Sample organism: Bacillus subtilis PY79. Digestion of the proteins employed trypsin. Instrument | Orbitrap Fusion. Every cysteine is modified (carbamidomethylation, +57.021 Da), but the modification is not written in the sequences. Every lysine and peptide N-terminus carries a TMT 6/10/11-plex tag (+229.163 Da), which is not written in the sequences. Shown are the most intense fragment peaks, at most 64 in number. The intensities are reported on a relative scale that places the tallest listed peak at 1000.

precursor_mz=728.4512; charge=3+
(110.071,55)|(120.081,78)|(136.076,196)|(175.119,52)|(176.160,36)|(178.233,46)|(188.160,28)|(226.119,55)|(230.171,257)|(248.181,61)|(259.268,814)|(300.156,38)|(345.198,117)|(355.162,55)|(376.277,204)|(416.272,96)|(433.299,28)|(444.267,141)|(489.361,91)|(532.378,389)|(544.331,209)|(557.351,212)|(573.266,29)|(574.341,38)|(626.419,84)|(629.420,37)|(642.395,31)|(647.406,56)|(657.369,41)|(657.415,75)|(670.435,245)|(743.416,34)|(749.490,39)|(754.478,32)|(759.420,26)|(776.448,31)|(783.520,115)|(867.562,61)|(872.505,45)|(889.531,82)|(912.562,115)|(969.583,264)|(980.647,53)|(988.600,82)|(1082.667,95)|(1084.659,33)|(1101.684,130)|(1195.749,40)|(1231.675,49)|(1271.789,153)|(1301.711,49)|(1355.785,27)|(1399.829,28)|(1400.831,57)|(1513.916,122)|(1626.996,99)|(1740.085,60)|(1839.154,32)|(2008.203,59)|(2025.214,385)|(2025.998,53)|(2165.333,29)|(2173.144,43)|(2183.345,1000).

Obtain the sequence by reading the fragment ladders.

Given a precursor m/z of 728.4512 and a charge of 3+, the neutral mass equals 2182.332 Da.

y series, C-terminal end first, starting from the mass of water plus a proton (19.018):
y1 175.119: +156.101 = R
y2 532.378: +357.259 = K(+229.16)
y3 647.406: +115.028 = D
y4 776.448: +129.042 = E
y5 889.531: +113.083 = L/I
y6 988.600: +99.069 = V
y7 1101.684: +113.084 = L/I
y9 1271.789: +170.105 = possibly A + V, or G + L/I (order not shown)
y10 1400.831: +129.042 = E
y11 1513.916: +113.085 = L/I
y12 1626.996: +113.080 = L/I
y13 1740.085: +113.089 = L/I
y14 1839.154: +99.069 = V
MH+ - last y ion: 344.19 = D with the terminal +229.16

Reading the b ions from the N-terminus, with a proton (1.007) as the start:
b1 345.198: +344.191 = D with the terminal +229.16
b2 444.267: +99.069 = V
b3 557.351: +113.084 = L/I
b4 670.435: +113.084 = L/I
b5 783.520: +113.085 = L/I
b6 912.562: +129.042 = E
b7 969.583: +57.021 = G
b8 1082.667: +113.084 = L/I
b9 1195.749: +113.082 = L/I

It matches DVIILEGILVLEDKR, which is 2182.334 Da by calculation. The mass differences alone cannot distinguish L from I.

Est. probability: 99%
Peak identities: 175.12 [y1], 230.17 [tag ion], 300.16 [internal LEG], 345.20 [b1], 416.27 [a2], 444.27 [b2], 532.38 [y2], 557.35 [b3], 647.41 [y3], 670.44 [b4], 759.42 [y4-NH3], 776.45 [y4], 783.52 [b5], 872.51 [y5-NH3], 889.53 [y5], 912.56 [b6], 969.58 [b7], 988.60 [y6], 1082.67 [b8], 1084.66 [y7-NH3], 1101.68 [y7], 1195.75 [b9], 1271.79 [y9], 1400.83 [y10], 1513.92 [y11], 1627.00 [y12], 1740.09 [y13], 1839.15 [y14], 2183.35 [precursor]